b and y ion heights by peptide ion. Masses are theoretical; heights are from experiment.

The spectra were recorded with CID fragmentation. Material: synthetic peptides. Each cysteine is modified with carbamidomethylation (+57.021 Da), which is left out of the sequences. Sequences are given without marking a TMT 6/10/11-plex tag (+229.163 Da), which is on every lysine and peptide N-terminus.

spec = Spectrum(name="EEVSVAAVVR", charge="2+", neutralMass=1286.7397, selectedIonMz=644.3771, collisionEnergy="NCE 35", moz=np.array([274.19,351.22,359.21,373.26,444.29,488.26,515.33,587.32,614.40,674.36,701.43,773.42,800.50,844.46,915.50,929.54,1014.57,1113.64]), int=np.array([4,2,36,4,8,78,15,35,19,26,56,46,84,52,100,63,81,43]), ion=["y2","y7^2","b1","y3","y4","b2","y5","b3","y6","b4","y7","b5","y8","b6","b7","y9","b8","b9"])

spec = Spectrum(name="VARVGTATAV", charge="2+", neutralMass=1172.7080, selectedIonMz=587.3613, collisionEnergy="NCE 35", moz=np.array([189.12,290.17,329.24,356.74,400.28,407.26,442.78,462.26,493.30,528.82,556.38,618.35,655.45,712.47,774.45,813.51,845.48,884.55,985.60,1056.64]), int=np.array([3,1,12,1,5,7,9,5,57,100,15,1,2,2,4,3,34,9,9,4]), ion=["y2","y3","b1","b5^2","b2","b6^2","b7^2","y5","b8^2","b9^2","b3","y7","b4","b5","y8","b6","y9","b7","b8","b9"])

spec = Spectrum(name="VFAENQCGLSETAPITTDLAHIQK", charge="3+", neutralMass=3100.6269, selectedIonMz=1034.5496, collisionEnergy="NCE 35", moz=np.array([329.24,376.28,377.74,413.26,469.80,476.31,504.33,527.32,547.34,577.84,617.42,628.36,676.39,684.91,733.43,754.48,768.95,790.43,819.47,825.51,884.00,918.49,927.51,938.60,984.05,1012.56,1053.63,1078.52,1092.58,1135.54,1154.67,1156.61,1213.63,1243.12,1248.62,1255.72,1278.15,1299.66,1313.67,1335.66,1363.69,1368.80,1387.21,1464.70,1465.86,1536.89,1565.75,1636.78,1637.94,1766.98,1846.92,1854.02]), int=np.array([5,10,6,3,6,11,31,2,16,4,32,12,23,2,35,50,8,14,14,33,5,29,16,19,3,13,16,18,8,24,19,4,10,32,43,24,4,29,7,11,18,6,11,19,100,10,14,38,34,2,5,2]), ion=["b1","y1","y4^2","y5^2","y6^2","b2","y2","y7^2","b3","y8^2","y3","y9^2","b4","y10^2","y11^2","y4","y12^2","b5","y13^2","y5","y14^2","b6","y15^2","y6","y16^2","y17^2","y7","b7","y18^2","b8","y8","y19^2","y20^2","b21^2","b9","y9","y21^2","b22^2","y22^2","b10","b23^2","y10","y23^2","b11","y11","y12","b12","b13","y13","y14","b15","y15"])

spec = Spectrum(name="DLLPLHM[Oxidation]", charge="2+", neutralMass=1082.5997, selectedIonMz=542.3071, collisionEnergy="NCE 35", moz=np.array([166.05,303.11,313.67,345.20,416.20,458.28,459.78,513.25,571.37,626.33,668.42,739.42,781.50,918.56]), int=np.array([2,25,1,6,2,9,78,29,48,3,6,4,100,10]), ion=["y1","y2","y5^2","b1","y3","b2","b6^2","y4","b3","y5","b4","y6","b5","b6"])